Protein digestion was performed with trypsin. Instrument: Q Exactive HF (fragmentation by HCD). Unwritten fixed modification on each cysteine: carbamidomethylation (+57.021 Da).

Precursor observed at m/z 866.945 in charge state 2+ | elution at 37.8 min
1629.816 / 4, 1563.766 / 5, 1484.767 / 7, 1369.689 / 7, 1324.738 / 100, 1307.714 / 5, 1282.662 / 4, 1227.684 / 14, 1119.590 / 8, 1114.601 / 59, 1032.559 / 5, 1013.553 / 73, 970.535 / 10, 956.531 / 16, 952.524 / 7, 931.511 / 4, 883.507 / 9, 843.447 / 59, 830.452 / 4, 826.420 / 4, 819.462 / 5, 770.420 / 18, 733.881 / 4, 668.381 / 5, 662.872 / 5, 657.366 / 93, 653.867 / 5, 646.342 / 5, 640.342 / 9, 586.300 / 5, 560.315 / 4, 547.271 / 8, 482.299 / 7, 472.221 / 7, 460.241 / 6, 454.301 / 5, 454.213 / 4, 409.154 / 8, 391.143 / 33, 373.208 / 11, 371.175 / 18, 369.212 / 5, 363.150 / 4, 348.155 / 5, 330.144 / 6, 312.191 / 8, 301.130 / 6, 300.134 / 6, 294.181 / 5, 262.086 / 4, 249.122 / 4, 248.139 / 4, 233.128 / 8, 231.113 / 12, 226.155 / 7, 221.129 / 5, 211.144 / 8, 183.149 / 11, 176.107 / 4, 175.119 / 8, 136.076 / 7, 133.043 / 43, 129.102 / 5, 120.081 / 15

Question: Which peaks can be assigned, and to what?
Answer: 120.081 (imm. F), 133.043 (imm. C(cam)), 175.119 (y1), 183.149 (internal-PL-28), 211.144 (internal-PL), 221.129 (a2), 231.113 (b2-18), 249.122 (b2), 262.086 (internal-TC), 294.181 (internal-PLT-18), 312.191 (internal-PLT), 369.212 (internal-PLTG), 371.175 (internal-CPL), 391.143 (b3-18), 409.154 (b3), 472.221 (internal-TCPL), 482.299 (internal-PLTGL), 560.315 (y5), 640.342 (y6-17), 653.867 (y12-18^2), 657.366 (y6), 662.872 (y12^2), 668.381 (internal-PLTGLW), 733.881 (y13-18^2), 826.420 (y7-17), 843.447 (y7), 956.531 (y8), 1013.553 (y9), 1114.601 (y10), 1227.684 (y11), 1307.714 (y12-17), 1324.738 (y12), 1484.767 (y13)

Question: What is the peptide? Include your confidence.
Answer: FTCPLTGLWPANSLR - almost certain

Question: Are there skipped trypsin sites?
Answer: Missed sites: 0.

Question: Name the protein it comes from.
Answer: Beta-2-glycoprotein 1 (APOH, A0A452RRK4, Ursus americanus), residues 64 to 78; the same sequence is also encoded elsewhere (other genes: 1).